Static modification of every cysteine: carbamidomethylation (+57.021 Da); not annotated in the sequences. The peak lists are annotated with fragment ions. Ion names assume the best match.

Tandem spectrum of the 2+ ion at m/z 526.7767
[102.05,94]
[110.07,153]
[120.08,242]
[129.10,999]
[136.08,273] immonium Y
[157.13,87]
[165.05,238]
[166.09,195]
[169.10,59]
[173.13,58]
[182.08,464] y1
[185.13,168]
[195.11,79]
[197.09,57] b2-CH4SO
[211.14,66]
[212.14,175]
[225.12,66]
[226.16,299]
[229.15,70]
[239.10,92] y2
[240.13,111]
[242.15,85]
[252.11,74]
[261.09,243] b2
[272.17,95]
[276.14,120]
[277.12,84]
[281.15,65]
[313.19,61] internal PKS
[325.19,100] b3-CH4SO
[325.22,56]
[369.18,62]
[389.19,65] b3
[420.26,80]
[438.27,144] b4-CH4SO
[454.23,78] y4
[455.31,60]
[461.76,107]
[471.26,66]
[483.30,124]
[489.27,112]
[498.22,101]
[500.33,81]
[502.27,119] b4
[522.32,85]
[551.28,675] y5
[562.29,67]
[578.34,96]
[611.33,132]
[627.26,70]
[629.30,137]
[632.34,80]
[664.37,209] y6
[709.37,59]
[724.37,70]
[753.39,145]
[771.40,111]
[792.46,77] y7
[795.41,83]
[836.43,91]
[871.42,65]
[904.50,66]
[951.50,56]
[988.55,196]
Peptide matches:
1. [Acetyl]-AM[Oxidation]KIPKSGY: 0.99
PTMs: acetylation on the N-terminus and oxidation on M2; Calculated mass: 1051.5372 Da; Matched intensity: 30%; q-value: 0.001; Protein: T-complex protein 1 subunit theta (cct-8, Q9N358); Protein positions: 2-10; Precursor neutral mass: 1051.539 Da; Order not shown by the fragments: A1-M2, K6-S7

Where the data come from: The sample material stems from Caenorhabditis elegans. The sample: strain: syp-4::ha(ie29); gfp::cosa-1(meIs8); genotype: HA-tagged SYP-4, GFP-tagged COSA-1; material: meiotic nuclei from germline; time: young adult (48 hours after L1); medium: peptone-enriched nematode growth medium with E. coli OP50; treatment: bait: anti-HA antibody (SYP-4::HA); extract: anti-HA immunoprecipitation, in-gel digestion. Cleaved with chymotrypsin.